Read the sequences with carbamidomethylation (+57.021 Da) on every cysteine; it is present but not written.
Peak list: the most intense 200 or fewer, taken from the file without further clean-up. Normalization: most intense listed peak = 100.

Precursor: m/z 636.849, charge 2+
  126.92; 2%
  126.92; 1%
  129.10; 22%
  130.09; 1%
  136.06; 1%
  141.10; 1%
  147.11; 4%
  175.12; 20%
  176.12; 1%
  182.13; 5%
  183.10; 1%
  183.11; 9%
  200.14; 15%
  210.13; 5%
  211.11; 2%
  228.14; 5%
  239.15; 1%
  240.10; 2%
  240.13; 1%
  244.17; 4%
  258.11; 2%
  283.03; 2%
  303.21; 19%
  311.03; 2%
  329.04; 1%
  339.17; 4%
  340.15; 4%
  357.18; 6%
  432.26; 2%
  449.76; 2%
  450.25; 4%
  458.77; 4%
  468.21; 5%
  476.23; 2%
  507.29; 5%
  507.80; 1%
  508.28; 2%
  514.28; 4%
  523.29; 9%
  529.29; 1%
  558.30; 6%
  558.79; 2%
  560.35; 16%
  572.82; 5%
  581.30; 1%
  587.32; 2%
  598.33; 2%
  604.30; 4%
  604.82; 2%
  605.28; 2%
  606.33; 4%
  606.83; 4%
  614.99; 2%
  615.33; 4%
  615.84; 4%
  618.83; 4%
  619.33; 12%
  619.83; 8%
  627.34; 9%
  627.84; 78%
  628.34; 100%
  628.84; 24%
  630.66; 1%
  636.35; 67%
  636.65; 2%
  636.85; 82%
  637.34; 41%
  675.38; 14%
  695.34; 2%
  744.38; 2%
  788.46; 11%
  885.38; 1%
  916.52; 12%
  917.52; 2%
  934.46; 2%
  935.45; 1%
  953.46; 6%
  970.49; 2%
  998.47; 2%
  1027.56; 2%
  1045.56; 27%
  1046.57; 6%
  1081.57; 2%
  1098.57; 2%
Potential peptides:
* QVEQLDKEKR, 99%
PTMs: none
Theoretical neutral mass: 1271.6834 Da
Intensity explained: 65%
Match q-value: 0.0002
Species: Stylophora pistillata
Peak annotations: 175.12: y1 | 176.12: y1 isotope | 200.14: a2 | 210.13: b2-H2O | 211.11: b2-NH3 | 228.14: b2 | 240.10: int(EQ-H2O) | 258.11: int(EQ) | 303.21: y2 | 339.17: b3-H2O | 340.15: b3-NH3 | 357.18: b3 | 432.26: y3 | 449.76: y7-H2O 2+ | 450.25: y7-NH3 2+ | 458.77: y7 2+ | 468.21: b4-NH3 | 514.28: y8-H2O 2+ | 523.29: y8 2+ | 560.35: y4 | 572.82: y9 2+ | 581.30: b5-NH3 | 598.33: b5 | 627.84: p-H2O 2+ | 628.34: p-NH3 2+ | 628.84: p-NH3 2+ isotope | 636.85: p 2+ | 675.38: y5 | 695.34: b6-H2O | 788.46: y6 | 916.52: y7 | 953.46: b8-NH3 | 970.49: b8 | 1027.56: y8-H2O | 1045.56: y8 | 1081.57: b9-NH3 | 1098.57: b9

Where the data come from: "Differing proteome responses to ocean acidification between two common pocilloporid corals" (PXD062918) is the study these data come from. The sample comes from Stylophora pistillata. Conditions of this sample: material: whole body tissue; treatment: seawater pCO2 ~940 ppm; time: 62 days; medium: seawater at 28 C; method: Q Exactive HF, label-free. Proteolytic enzyme: trypsin. Fragmentation: HCD.